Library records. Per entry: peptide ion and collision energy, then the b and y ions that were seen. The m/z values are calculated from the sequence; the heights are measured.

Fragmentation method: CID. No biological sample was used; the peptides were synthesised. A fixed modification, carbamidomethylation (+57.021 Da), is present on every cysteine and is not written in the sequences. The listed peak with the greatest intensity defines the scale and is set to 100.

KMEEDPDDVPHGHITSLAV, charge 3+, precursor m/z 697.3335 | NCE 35
mz 195.096 intensity 1 <b3^2>, mz 260.143 intensity 1 <b2>, mz 302.207 intensity 3 <y3>, mz 317.131 intensity 1 <b5^2>
mz 365.657 intensity 1 <b6^2>, mz 389.185 intensity 2 <b3>, mz 389.239 intensity 2 <y4>, mz 399.229 intensity 1 <y8^2>
mz 423.171 intensity 2 <b7^2>, mz 480.684 intensity 3 <b8^2>, mz 490.287 intensity 4 <y5>, mz 516.285 intensity 11 <y10^2>
mz 518.228 intensity 4 <b4>, mz 530.219 intensity 4 <b9^2>, mz 565.819 intensity 16 <y11^2>, mz 578.745 intensity 9 <b10^2>
mz 603.371 intensity 14 <y6>, mz 623.333 intensity 16 <y12^2>, mz 633.255 intensity 26 <b5>, mz 675.785 intensity 15 <b12^2>
mz 729.373 intensity 17 <y14^2>, mz 730.308 intensity 4 <b6>, mz 740.430 intensity 2 <y7>, mz 744.315 intensity 5 <b13^2>
mz 786.886 intensity 4 <y15^2>, mz 797.452 intensity 4 <y8>, mz 800.857 intensity 12 <b14^2>, mz 845.335 intensity 10 <b7>
mz 851.380 intensity 22 <b15^2>, mz 851.408 intensity 22 <y16^2>, mz 894.896 intensity 19 <b16^2>, mz 915.929 intensity 5 <y17^2>
mz 934.510 intensity 3 <y9>, mz 951.439 intensity 100 <b17^2>, mz 960.362 intensity 23 <b8>, mz 981.449 intensity 22 <y18^2>
mz 986.957 intensity 73 <b18^2>, mz 1031.563 intensity 5 <y10>, mz 1059.430 intensity 8 <b9>, mz 1130.632 intensity 1 <y11>
mz 1156.483 intensity 4 <b10>, mz 1293.542 intensity 1 <b11>, mz 1457.738 intensity 1 <y14>, mz 1487.622 intensity 1 <b13>

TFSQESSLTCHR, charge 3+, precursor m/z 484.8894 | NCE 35
mz 175.119 intensity 1 <y1>, mz 236.608 intensity 1 <y3^2>, mz 249.123 intensity 11 <b2>, mz 287.132 intensity 1 <y4^2>
mz 312.178 intensity 1 <y2>, mz 336.155 intensity 1 <b3>, mz 343.674 intensity 1 <y5^2>, mz 387.190 intensity 1 <y6^2>
mz 430.706 intensity 2 <y7^2>, mz 464.214 intensity 2 <b4>, mz 472.209 intensity 1 <y3>, mz 495.227 intensity 1 <y8^2>
mz 559.256 intensity 3 <y9^2>, mz 573.256 intensity 1 <y4>, mz 593.257 intensity 1 <b5>, mz 602.772 intensity 100 <y10^2>
mz 639.775 intensity 1 <b11^2>, mz 676.307 intensity 4 <y11^2>, mz 680.289 intensity 1 <b6>, mz 686.340 intensity 1 <y5>
mz 767.321 intensity 1 <b7>, mz 773.372 intensity 1 <y6>, mz 860.404 intensity 1 <y7>, mz 880.405 intensity 1 <b8>
mz 989.447 intensity 1 <y8>

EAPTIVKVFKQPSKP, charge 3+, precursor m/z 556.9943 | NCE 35
mz 166.102 intensity 1 <y3^2>, mz 201.087 intensity 4 <b2>, mz 214.629 intensity 1 <y4^2>, mz 244.166 intensity 3 <y2>
mz 278.658 intensity 4 <y5^2>, mz 298.140 intensity 1 <b3>, mz 331.198 intensity 1 <y3>, mz 342.706 intensity 6 <y6^2>
mz 370.221 intensity 1 <b7^2>, mz 399.187 intensity 1 <b4>, mz 416.240 intensity 3 <y7^2>, mz 419.755 intensity 1 <b8^2>
mz 428.250 intensity 26 <y4>, mz 465.774 intensity 4 <y8^2>, mz 493.289 intensity 3 <b9^2>, mz 512.271 intensity 9 <b5>
mz 529.821 intensity 24 <y9^2>, mz 556.309 intensity 1 <y5>, mz 557.337 intensity 1 <b10^2>, mz 579.356 intensity 42 <y10^2>
mz 611.340 intensity 1 <b6>, mz 621.366 intensity 2 <b11^2>, mz 635.898 intensity 23 <y11^2>, mz 684.404 intensity 6 <y6>
mz 686.422 intensity 14 <y12^2>, mz 713.409 intensity 5 <b13^2>, mz 734.948 intensity 65 <y13^2>, mz 739.435 intensity 1 <b7>
mz 777.456 intensity 100 <b14^2>, mz 831.472 intensity 3 <y7>, mz 838.503 intensity 1 <b8>, mz 930.541 intensity 2 <y8>
mz 985.572 intensity 1 <b9>, mz 1058.636 intensity 1 <y9>, mz 1113.667 intensity 1 <b10>, mz 1157.704 intensity 1 <y10>
mz 1241.725 intensity 1 <b11>, mz 1270.788 intensity 1 <y11>, mz 1425.810 intensity 1 <b13>

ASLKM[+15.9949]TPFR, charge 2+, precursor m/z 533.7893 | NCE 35
mz 159.076 intensity 1 <b2>, mz 175.119 intensity 25 <y1>, mz 200.631 intensity 1 <b4^2>, mz 272.160 intensity 3 <b3>
mz 274.149 intensity 1 <b5^2>, mz 322.187 intensity 3 <y2>, mz 334.165 intensity 1 <y5^2>, mz 373.199 intensity 1 <b7^2>
mz 398.213 intensity 32 <y6^2>, mz 400.255 intensity 9 <b4>, mz 419.240 intensity 27 <y3>, mz 454.755 intensity 64 <y7^2>
mz 498.271 intensity 40 <y8^2>, mz 520.288 intensity 40 <y4>, mz 547.291 intensity 6 <b5>, mz 648.339 intensity 10 <b6>
mz 667.323 intensity 100 <y5>, mz 745.391 intensity 8 <b7>, mz 795.418 intensity 32 <y6>, mz 892.460 intensity 21 <b8>
mz 908.502 intensity 9 <y7>